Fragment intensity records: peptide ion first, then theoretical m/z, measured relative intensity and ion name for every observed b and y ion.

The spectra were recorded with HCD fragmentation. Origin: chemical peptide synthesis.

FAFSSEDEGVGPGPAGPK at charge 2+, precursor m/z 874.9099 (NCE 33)
147.113;1[y1] 219.113;38[b2] 244.166;6[y2] 301.187;14[y3] 366.181;9[b3]
372.224;1[y4] 453.213;5[b4] 469.277;15[y5] 526.298;7[y6] 623.351;37[y7]
680.373;100[y8] 779.441;13[y9] 784.315;2[b7] 836.462;37[y10] 965.505;16[y11]
970.379;2[b9] 1080.532;25[y12] 1209.575;15[y13] 1296.607;20[y14] 1383.639;21[y15]
1530.707;5[y16]

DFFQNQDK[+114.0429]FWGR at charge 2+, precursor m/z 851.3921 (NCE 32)
175.119;15[y1] 232.140;62[y2] 263.103;54[b2] 410.171;17[b3] 418.220;52[y3]
538.230;6[b4] 565.288;55[y4] 652.273;5[b5] 807.426;42[y5] 922.453;51[y6]
1050.512;36[y7] 1164.554;100[y8] 1292.613;39[y9]

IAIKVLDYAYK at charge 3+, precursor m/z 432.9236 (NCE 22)
147.113;3[y1] 185.128;15[b2] 272.642;2[y4++] 310.176;3[y2] 377.247;2[b7++]
381.213;4[y3] 500.279;19[y8++] 525.376;3[b5] 544.277;10[y4] 556.821;52[y9++]
592.340;100[y10++] 659.304;7[y5] 753.487;3[b7] 772.388;8[y6] 871.456;16[y7]
999.551;3[y8]

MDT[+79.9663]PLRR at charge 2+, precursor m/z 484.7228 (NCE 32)
175.119;35[y1] 247.075;8[b2] 271.182;100[y4++] 331.220;4[y2] 419.203;6[y6++]
428.089;6[b3] 444.304;2[y3] 541.357;20[y4] 722.371;10[y5]

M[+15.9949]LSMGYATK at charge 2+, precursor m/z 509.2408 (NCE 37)
147.113;45[y1] 248.160;74[y2] 261.127;49[b2] 319.198;63[y3] 348.159;15[b3]
482.261;19[y4] 539.282;72[y5] 670.323;38[y6] 757.355;100[y7] 870.439;17[y8]

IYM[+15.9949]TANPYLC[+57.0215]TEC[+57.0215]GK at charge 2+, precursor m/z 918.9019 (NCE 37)
147.113;7[y1] 204.134;17[y2] 277.155;33[b2] 364.165;75[y3] 424.190;25[b3]
493.208;24[y4] 525.238;4[b4] 564.247;6[y9++] 594.255;48[y5] 596.275;2[b5]
754.286;71[y6] 867.370;53[y7] 1030.433;16[y8] 1127.486;100[y9] 1241.529;17[y10]
1312.566;6[y11] 1413.614;5[y12]

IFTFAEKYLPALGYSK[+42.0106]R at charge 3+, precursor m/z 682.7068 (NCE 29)
175.119;7[y1] 261.160;20[b2] 298.164;2[y4++] 345.224;3[y2] 362.207;3[b3]
432.257;18[y3] 467.261;30[y8++] 595.320;28[y4] 605.335;3[y10++] 652.341;100[y5]
669.382;4[y11++] 709.356;3[b6] 765.425;40[y6] 769.422;3[y13++] 836.462;16[y7]
837.451;10[b7] 842.956;8[y14++] 893.480;27[y15++] 933.515;63[y8] 967.015;4[y16++]
1000.514;18[b8] 1046.599;7[y9] 1113.598;19[b9] 1209.663;10[y10] 1210.651;3[b10]
1281.688;9[b11]

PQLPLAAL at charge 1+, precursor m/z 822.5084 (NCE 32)
203.139;2[y2] 226.119;100[b2] 274.176;8[y3] 339.203;82[b3] 387.260;3[y4]
436.255;15[b4] 484.313;93[y5] 549.340;12[b5] 597.397;22[y6] 620.377;27[b6]
691.414;17[b7]

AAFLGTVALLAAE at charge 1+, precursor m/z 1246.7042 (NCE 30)
290.150;28[b3] 403.234;30[b4] 460.255;36[b5] 561.303;46[b6] 587.340;33[y6]
660.372;68[b7] 731.409;100[b8] 844.477;54[y9]

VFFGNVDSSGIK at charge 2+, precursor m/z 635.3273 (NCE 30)
147.113;3[y1] 247.144;45[b2] 317.218;2[y3] 394.213;2[b3] 404.250;5[y4]
491.282;12[y5] 512.259;10[y10++] 565.277;1[b5] 585.793;4[y11++] 606.309;24[y6]
705.378;13[y7] 819.421;16[y8] 876.442;63[y9] 1023.511;100[y10] 1170.579;8[y11]

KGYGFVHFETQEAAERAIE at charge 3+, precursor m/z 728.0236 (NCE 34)
136.074;41[Imm-Y] 148.060;51[y1] 186.124;18[b2] 261.145;10[y2] 349.187;10[b3]
395.206;88[b7++] 468.740;22[b8++] 488.283;25[y4] 533.261;61[b9++] 553.277;14[b5]
583.785;27[b10++] 617.325;22[y5] 647.814;14[b11++] 652.345;76[b6] 688.362;63[y6]
712.336;12[b12++] 747.854;10[b13++] 759.400;100[y7] 765.863;29[y13++] 789.404;67[b7]
888.442;78[y8] 917.442;6[y16++] 925.945;4[b16++] 936.473;12[b8] 961.463;6[b17++]
1016.501;31[y9] 1027.484;22[y18++] 1065.515;12[b9] 1117.548;51[y10] 1166.563;6[b10]
1246.591;31[y11] 1393.659;20[y12]

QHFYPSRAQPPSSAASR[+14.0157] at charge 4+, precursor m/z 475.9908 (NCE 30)
189.135;23[y1] 253.140;3[y5++] 266.125;19[b2] 276.167;35[y2] 306.152;2[b7+++]
345.182;3[y7++] 347.204;100[y3] 372.518;6[b9+++] 393.709;13[y8++] 413.193;12[b3]
418.241;63[y4] 494.243;19[b8++] 505.273;63[y5] 558.273;73[b9++] 576.257;7[b4]
592.305;54[y6] 606.799;7[b10++] 663.350;7[y13++] 689.358;19[y7] 987.480;2[b8]
1115.538;7[b9]

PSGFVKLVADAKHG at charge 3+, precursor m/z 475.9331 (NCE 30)
185.092;22[b2] 213.098;100[y2] 242.114;5[b3] 349.185;14[y7++] 365.218;30[b7++]
389.182;45[b4] 405.727;11[y8++] 412.230;21[y4] 414.753;9[b8++] 469.775;13[y9++]
488.250;32[b5] 527.257;20[y5] 598.294;83[y6] 616.345;20[b6] 621.354;29[y12++]
664.870;76[y13++] 697.363;51[y7] 729.429;11[b7] 810.447;30[y8]

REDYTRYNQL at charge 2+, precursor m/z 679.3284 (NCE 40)
132.102;7[y1] 260.160;3[y2] 286.151;16[b2] 374.203;3[y3] 401.178;100[b3]
411.199;22[b6++] 492.730;10[b7++] 549.752;21[b8++] 564.241;36[b4] 613.781;7[b9++]
665.289;31[b5] 693.368;13[y5] 794.416;9[y6] 957.479;51[y7] 984.453;4[b7]
1072.506;18[y8] 1201.548;13[y9]